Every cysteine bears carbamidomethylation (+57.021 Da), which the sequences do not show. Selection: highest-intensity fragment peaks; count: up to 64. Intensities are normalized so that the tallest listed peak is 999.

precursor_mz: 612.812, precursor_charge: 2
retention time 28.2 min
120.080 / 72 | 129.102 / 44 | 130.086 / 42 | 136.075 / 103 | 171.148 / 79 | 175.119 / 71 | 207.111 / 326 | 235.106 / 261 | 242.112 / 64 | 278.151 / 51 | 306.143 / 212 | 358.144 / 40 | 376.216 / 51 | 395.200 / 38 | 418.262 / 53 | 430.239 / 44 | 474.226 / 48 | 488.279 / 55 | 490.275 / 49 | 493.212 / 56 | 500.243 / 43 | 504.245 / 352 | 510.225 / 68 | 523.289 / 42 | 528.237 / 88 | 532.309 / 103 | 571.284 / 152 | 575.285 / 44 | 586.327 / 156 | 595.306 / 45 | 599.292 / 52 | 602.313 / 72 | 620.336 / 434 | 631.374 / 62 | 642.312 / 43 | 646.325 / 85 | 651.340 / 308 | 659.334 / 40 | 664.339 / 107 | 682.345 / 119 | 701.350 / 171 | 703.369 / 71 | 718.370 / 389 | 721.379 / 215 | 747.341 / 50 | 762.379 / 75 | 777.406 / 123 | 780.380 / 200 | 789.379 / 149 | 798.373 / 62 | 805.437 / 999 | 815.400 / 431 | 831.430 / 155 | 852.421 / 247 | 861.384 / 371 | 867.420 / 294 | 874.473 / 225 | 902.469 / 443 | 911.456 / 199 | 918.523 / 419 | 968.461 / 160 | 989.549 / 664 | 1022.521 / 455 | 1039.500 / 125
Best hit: TTGLMTPFTQK
Reliability: 0.99
Elemental formula: C54H89N13O17S | Matched intensity: 19% | Cleavages seen: 6 of 10 | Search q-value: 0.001 | Neutral mass: 1223.609 Da
Annotation:
120.080	imm(F)
129.102	y1-H2O
130.086	y1-NH3
242.112	b3-H2O
376.216	y3
504.245	b5
523.289	y4
620.336	y5
703.369	y6-H2O
721.379	y6
852.421	y7
1022.521	y9

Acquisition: Organism of origin: Polytomella sp. SAG 198.80. Recorded for this sample: strain: SAG 198.80; material: cells; medium: HAP medium with acetate (1 gC/L); time: exponential growth phase. Peptides were produced with trypsin as the protease. The peptides were measured on Q Exactive HF.